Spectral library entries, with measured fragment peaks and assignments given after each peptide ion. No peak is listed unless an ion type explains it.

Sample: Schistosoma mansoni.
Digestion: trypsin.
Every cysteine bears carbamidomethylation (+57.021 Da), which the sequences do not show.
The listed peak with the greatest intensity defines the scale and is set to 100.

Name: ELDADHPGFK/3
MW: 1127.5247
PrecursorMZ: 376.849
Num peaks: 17
84.045 11 immonium E-H2O
84.081 21 immonium K-NH3
86.097 100 immonium L/I
88.040 6 immonium D
102.055 5 a1
110.071 16 immonium H
120.081 11 immonium F
129.102 19 y1-H2O
130.087 10 y1-NH3
147.113 15 y1
215.139 5 a2
225.123 4 b2-H2O
351.203 2 y3
439.158 2 internal-DADH
448.256 20 y4
585.314 2 y5
700.341 3 y6
Est. probability: 99%

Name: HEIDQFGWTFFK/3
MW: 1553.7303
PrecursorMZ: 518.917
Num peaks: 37
110.069 6 immonium H
120.081 100 immonium F
129.102 9 y1-H2O
130.087 5 y1-NH3
147.113 9 y1
159.092 19 immonium W
216.113 3 internal-GW-CO
221.129 5 y3++
231.113 2 internal-TF-H2O
239.114 6 a2
244.107 6 internal-GW
249.099 5 b2-H2O
249.123 5 internal-TF
267.109 27 b2
270.124 2 internal-WT-H2O
276.171 3 y2-H2O
288.134 1 internal-WT
294.181 18 y2
327.146 5 internal-GWT-H2O
345.156 6 internal-GWT
362.182 12 b3-H2O
380.193 9 b3
417.195 2 internal-WTF-H2O
435.202 1 internal-WTF
441.249 12 y3
492.225 1 internal-FGWT
495.220 24 b4
524.287 1 y4-H2O
542.298 22 y4
595.287 4 a5
605.268 5 b5-H2O
606.258 3 b5-NH3
623.278 31 b5
728.376 8 y5
785.397 32 y6
827.373 1 b7
932.471 2 y7
Est. probability: 99%

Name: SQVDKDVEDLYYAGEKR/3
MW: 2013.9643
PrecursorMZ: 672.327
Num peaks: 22
175.119 27 y1
199.071 10 b2-NH3
216.098 34 b2
228.134 6 internal-QV
240.134 7 internal-EK-H2O
258.144 6 internal-EK
303.214 27 y2
315.165 7 b3
458.221 8 internal-VDKD
472.248 6 y4-NH3
489.278 32 y4
560.314 76 y5
706.348 7 y6-NH3
723.379 100 y6
772.384 7 b7
886.444 55 y7
901.433 8 b8
999.527 11 y8
1016.448 43 b9
1114.548 11 y9
1129.536 11 b10
1243.589 12 y10
Est. probability: 99%